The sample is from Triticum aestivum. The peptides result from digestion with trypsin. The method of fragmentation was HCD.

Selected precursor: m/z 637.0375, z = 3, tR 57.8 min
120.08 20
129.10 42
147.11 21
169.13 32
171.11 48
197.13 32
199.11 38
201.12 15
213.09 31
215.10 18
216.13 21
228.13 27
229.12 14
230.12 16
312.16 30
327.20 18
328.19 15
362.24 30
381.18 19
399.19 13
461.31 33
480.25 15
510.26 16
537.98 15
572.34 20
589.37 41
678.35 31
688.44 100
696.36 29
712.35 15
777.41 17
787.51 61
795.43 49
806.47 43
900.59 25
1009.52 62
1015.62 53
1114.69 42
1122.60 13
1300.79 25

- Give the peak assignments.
  147.11 y1 | 362.24 y3 | 461.31 y4 | 589.37 y5 | 688.44 y6 | 787.51 y7 | 900.59 y8 | 1015.62 y9 | 1114.69 y10 | 1300.79 y12 | 806.47 y15++ | 537.98 y15+++ | 197.13 b2 | 510.26 b5 | 696.36 b7 | 795.43 b8 | 1009.52 b10 | 1122.60 b11 | 129.10 y1-H2O | 572.34 y5-NH3 | 678.35 b7-H2O | 777.41 b8-H2O | 169.13 a2 | 171.11 int. PT-CO | 199.11 int. PT | 201.12 int. DL-CO | 213.09 int. PN(deam) | 215.10 int. N(deam)V | 216.13 int. SK | 228.13 int. VQ | 229.12 int. DL | 312.16 int. PN(deam)V | 327.20 int. VVQ | 328.19 int. VDL | 399.19 int. PN(deam)VS

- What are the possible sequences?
  #1 VPTPN(deam)VSVVDLVVQVSKK 95%